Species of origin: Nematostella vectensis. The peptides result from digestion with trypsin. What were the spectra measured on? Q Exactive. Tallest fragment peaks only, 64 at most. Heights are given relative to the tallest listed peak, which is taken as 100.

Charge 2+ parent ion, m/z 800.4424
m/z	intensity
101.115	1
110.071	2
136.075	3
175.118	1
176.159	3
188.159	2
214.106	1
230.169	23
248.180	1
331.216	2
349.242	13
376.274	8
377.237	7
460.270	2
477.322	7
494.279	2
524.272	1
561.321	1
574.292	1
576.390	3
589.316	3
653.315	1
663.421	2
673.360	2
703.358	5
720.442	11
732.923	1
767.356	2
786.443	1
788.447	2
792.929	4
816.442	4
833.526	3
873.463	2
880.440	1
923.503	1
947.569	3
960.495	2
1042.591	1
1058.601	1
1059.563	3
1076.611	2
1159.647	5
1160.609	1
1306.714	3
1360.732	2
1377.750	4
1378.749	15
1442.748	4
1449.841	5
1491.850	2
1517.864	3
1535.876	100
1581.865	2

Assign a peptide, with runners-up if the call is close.
(tmt)-FM(ox)ENIGSVTK(tmt)
Match probability: 0.99

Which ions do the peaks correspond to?
- 230.169: whole tag
- 349.242: a1
- 720.442: y5
- 376.274: y1
- 477.322: y2
- 377.237: b1
- 703.358: b4-CH4SO
- 1159.647: y9-CH4SO
- 816.442: b5-CH4SO
- 947.569: y7
- 589.316: b3-CH4SO
- 833.526: y6
- 1059.563: b8-CH4SO
- 576.390: y3
- 960.495: b7-CH4SO
- 1076.611: y8
- 767.356: b4
- 663.421: y4
- 873.463: b6-CH4SO
- 1160.609: b9-CH4SO
- 1058.601: y8-H2O
- 653.315: b3
- 524.272: b2
- 880.440: b5

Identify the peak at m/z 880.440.
m/z 880.440 corresponds to b5, i.e. the first 5 residues (FMENI), charge 1+.